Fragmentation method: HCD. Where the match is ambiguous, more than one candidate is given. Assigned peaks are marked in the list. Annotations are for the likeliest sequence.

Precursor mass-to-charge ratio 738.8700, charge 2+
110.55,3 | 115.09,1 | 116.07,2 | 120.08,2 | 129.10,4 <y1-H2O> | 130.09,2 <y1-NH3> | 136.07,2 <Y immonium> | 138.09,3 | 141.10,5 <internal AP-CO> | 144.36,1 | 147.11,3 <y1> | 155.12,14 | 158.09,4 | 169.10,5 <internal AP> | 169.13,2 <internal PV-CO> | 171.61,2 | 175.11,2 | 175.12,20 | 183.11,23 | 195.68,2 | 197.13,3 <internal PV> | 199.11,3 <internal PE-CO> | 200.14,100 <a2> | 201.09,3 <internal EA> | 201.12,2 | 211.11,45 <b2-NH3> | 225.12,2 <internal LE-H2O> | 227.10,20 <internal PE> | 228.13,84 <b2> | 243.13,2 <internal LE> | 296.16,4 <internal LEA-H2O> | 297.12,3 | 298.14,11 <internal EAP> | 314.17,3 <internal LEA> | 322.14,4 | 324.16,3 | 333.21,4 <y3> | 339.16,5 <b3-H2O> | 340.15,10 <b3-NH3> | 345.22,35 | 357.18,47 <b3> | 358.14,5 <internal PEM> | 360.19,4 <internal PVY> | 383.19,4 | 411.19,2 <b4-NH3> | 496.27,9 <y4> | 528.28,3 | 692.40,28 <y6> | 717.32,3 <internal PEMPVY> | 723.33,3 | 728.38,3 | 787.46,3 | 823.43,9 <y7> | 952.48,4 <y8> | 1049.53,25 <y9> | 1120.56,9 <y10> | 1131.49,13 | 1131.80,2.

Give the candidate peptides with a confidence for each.
1. NLEAPEMPVYSVK 0.99

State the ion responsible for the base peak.
Identity of m/z 200.14: a2 - the first 2 residues (NL), charge 1+, minus CO.

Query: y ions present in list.
y1, y3, y4, y6, y7, y8, y9 and y10.

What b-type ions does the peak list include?
b2 and b3.